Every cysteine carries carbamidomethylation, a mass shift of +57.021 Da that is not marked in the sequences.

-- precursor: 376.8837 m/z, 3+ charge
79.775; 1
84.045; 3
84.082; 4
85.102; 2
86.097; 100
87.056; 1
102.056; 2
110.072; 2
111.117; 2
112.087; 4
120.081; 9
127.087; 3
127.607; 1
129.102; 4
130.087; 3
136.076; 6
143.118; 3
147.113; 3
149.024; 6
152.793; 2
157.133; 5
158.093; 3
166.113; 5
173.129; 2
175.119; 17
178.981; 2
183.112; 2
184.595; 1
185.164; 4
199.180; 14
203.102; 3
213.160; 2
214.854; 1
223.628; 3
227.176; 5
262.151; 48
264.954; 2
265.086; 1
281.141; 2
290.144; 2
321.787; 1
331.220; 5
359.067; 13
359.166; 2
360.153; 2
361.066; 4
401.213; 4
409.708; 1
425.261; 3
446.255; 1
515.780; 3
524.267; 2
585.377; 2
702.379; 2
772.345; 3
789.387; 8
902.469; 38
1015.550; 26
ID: ILIVEDDRR - confident
Mods: none | Chemical formula: C48H85N15O16 | Monoisotopic mass: 1127.6299 Da | Measured neutral mass: 1127.629 Da | Residues whose order the peaks leave open: V4-E5
Fragment assignments:
79.775; 1 = ?
84.045; 3 = imm. E-H2O
84.082; 4 = ?
85.102; 2 = ?
86.097; 100 = imm. L/I
87.056; 1 = ?
102.056; 2 = imm. E
110.072; 2 = ?
111.117; 2 = ?
112.087; 4 = imm. R-NH3
120.081; 9 = ?
127.087; 3 = ?
127.607; 1 = ?
129.102; 4 = ?
130.087; 3 = ?
136.076; 6 = ?
143.118; 3 = ?
147.113; 3 = ?
149.024; 6 = ?
152.793; 2 = ?
157.133; 5 = ?
158.093; 3 = y1-NH3
166.113; 5 = y2++
173.129; 2 = ?
175.119; 17 = y1
178.981; 2 = ?
183.112; 2 = ?
184.595; 1 = ?
185.164; 4 = int(IV-CO)
199.180; 14 = a2
203.102; 3 = ?
213.160; 2 = int(IV)
214.854; 1 = ?
223.628; 3 = y3++
227.176; 5 = b2
262.151; 48 = ?
264.954; 2 = ?
265.086; 1 = ?
281.141; 2 = y4++
290.144; 2 = ?
321.787; 1 = ?
331.220; 5 = y2
359.067; 13 = ?
359.166; 2 = ?
360.153; 2 = ?
361.066; 4 = ?
401.213; 4 = ?
409.708; 1 = ?
425.261; 3 = ?
446.255; 1 = ?
515.780; 3 = ?
524.267; 2 = ?
585.377; 2 = ?
702.379; 2 = ?
772.345; 3 = ?
789.387; 8 = y6
902.469; 38 = y7
1015.550; 26 = y8

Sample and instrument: The origin of the sample is Pseudomonas aeruginosa BWHPSA046. Conditions of this sample: strain: PAO1; material: total cell lysate; extract: streptavidin enrichment of desthiobiotin-clicked proteins. The sample was digested using trypsin. The measurements were made on Q Exactive Plus. Peaks come from MaxQuant's processed lists, in which most multiply charged fragments are given as 1+.